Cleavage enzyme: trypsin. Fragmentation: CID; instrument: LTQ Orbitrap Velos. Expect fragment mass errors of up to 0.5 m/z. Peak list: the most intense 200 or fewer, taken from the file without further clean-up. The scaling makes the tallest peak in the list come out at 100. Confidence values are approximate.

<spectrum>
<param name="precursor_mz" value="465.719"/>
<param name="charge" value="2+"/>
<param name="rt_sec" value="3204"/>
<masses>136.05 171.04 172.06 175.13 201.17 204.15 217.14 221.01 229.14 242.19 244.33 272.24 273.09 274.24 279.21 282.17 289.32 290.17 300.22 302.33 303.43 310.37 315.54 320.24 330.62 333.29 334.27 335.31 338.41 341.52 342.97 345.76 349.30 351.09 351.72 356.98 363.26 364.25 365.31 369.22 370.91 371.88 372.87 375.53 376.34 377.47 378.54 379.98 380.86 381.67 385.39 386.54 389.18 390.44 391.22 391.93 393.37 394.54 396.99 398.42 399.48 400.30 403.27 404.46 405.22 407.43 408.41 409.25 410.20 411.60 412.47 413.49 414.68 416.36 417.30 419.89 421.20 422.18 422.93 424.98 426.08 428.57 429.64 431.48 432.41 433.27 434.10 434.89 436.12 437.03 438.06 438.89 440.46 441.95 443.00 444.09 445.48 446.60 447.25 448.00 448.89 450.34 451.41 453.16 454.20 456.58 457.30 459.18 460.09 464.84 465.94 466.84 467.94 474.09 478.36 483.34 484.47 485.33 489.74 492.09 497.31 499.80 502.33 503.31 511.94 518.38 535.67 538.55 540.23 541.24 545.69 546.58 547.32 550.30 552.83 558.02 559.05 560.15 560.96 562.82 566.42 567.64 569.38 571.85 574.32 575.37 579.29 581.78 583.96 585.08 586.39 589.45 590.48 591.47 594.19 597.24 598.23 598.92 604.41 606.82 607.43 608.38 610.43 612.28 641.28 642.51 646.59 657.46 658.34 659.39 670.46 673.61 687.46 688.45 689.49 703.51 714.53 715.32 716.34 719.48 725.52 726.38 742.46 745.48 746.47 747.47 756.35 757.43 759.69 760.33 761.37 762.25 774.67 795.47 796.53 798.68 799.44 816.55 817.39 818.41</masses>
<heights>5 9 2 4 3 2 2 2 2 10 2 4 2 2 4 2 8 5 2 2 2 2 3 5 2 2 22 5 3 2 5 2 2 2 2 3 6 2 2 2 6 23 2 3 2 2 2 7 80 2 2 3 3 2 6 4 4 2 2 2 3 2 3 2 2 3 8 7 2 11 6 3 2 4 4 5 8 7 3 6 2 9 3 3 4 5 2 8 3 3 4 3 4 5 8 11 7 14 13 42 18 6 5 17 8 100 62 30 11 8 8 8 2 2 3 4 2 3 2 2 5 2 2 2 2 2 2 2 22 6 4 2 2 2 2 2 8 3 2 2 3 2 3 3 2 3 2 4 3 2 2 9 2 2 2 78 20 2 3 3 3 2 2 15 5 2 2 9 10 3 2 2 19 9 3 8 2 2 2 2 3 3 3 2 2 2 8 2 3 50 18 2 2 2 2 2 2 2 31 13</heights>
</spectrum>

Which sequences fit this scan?
LGYGSYDR
Conf.: high, 99%
Lower-ranked matches: -

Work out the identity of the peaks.
- Imm-Y, 136.05
- b2, 171.04
- y1, 175.13
- b3, 334.27
- y6(2+), 380.86
- b4, 391.22
- y3, 453.16
- precursor-H2O(2+), 456.58
- y4, 540.23
- y4+i, 541.24
- y5, 597.24
- y5+i, 598.23
- b6, 641.28
- b7, 756.35
- b7+i, 757.43
- y6, 760.33
- y6+i, 761.37
- y7, 817.39
- y7+i, 818.41

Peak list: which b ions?
b2, b3, b4, b6 and b7.

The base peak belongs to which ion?
The peak at m/z 456.58 belongs to precursor-H2O(2+), i.e. the whole peptide after loss of water.

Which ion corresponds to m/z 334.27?
The peak at m/z 334.27 is the ion b3, which here means the first 3 residues (LGY), charge 1+.